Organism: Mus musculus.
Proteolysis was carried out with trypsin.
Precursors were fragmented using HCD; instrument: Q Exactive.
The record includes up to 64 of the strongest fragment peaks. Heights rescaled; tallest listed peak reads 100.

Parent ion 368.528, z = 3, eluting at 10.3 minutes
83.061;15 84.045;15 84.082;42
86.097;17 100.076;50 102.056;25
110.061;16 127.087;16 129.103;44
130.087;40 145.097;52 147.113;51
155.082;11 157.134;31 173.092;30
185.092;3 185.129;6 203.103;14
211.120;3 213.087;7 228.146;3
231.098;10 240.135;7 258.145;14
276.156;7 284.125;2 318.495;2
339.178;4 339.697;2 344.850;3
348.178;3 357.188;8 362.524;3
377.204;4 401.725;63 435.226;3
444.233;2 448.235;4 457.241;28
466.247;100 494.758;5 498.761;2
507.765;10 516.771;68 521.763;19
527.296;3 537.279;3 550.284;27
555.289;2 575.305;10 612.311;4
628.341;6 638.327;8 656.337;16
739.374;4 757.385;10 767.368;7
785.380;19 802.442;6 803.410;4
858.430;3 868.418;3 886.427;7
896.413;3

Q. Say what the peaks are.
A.
84.045: imm(E-H2O)
84.082: imm(K-NH3)
102.056: imm(E)
129.103: y1-H2O
130.087: y1-NH3
145.097: a2
147.113: y1
155.082: b2-H2O
173.092: b2
185.092: internal TT-H2O
203.103: internal TT
213.087: internal TE-H2O
228.146: internal AR
231.098: internal TE
258.145: y2-H2O
276.156: y2
284.125: b3-H2O
339.178: internal EAR-H2O
344.850: y9+++
357.188: internal EAR
362.524: parent-H2O+++
377.204: y3
401.725: y7++
457.241: y8-H2O++
466.247: y8++
507.765: y9-H2O++
516.771: y9++
575.305: y5
802.442: y7

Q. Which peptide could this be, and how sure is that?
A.
#1 ATEARPTTEK	99%